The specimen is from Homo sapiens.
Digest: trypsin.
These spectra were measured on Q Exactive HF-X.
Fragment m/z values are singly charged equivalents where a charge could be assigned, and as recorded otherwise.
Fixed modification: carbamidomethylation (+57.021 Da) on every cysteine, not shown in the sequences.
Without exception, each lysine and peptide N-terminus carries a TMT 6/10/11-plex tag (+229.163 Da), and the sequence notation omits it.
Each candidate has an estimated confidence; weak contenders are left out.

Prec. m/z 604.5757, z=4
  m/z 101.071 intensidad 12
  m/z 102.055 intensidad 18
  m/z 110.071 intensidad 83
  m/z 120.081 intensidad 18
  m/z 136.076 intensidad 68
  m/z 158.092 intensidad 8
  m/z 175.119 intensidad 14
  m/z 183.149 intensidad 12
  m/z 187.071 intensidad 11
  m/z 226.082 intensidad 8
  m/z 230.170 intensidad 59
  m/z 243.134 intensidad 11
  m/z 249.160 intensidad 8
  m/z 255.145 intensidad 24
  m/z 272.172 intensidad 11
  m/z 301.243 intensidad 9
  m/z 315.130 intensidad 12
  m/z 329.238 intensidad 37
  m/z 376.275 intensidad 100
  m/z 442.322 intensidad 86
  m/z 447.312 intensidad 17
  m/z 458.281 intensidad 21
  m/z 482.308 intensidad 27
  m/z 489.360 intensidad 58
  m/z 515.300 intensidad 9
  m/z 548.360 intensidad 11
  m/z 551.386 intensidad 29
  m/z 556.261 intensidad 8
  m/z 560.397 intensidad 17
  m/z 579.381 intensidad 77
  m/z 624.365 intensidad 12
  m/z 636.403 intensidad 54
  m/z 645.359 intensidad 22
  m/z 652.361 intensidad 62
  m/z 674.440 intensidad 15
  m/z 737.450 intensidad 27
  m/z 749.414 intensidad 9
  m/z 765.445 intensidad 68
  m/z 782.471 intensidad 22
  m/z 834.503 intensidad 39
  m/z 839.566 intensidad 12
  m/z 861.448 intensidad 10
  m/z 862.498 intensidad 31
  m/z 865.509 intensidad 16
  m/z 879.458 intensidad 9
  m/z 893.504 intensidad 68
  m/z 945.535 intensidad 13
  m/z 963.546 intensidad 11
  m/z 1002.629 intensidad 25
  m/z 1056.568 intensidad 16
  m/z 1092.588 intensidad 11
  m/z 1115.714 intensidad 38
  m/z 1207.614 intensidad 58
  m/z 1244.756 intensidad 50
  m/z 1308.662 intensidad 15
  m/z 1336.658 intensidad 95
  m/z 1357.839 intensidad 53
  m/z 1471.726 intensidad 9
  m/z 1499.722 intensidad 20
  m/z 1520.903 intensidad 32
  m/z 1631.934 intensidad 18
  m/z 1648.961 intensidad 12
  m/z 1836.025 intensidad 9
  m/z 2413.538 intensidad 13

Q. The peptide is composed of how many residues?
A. 17 amino acid residues.

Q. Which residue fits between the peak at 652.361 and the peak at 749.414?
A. The gap is 97.053, which matches proline (P), residue mass 97.053.

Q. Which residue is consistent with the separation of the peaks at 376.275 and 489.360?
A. The residue matching the gap of 113.085 is leucine or isoleucine (L/I), residue mass 113.084.

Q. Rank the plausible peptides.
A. LDGHPITEDEYLENALK
P(correct): 99%

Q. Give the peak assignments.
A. 102.06 (imm E), 110.07 (imm H), 136.08 (imm Y), 230.17 (intact tag), 315.13 (int ENA), 376.28 (y1), 458.28 (b2), 489.36 (y2), 515.30 (b3), 556.26 (int PITED), 560.40 (y3), 624.37 (a4), 652.36 (b4), 674.44 (y4), 749.41 (b5), 834.50 (a6), 862.50 (b6), 945.54 (b7-H2O), 963.55 (b7), 1092.59 (b8), 1207.61 (b9), 1308.66 (a10), 1336.66 (b10), 1471.73 (a11), 1499.72 (b11)

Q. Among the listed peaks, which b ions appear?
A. b2, b3, b4, b5, b6, b7, b8, b9, b10 and b11.

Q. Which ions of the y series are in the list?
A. y1, y2, y3 and y4.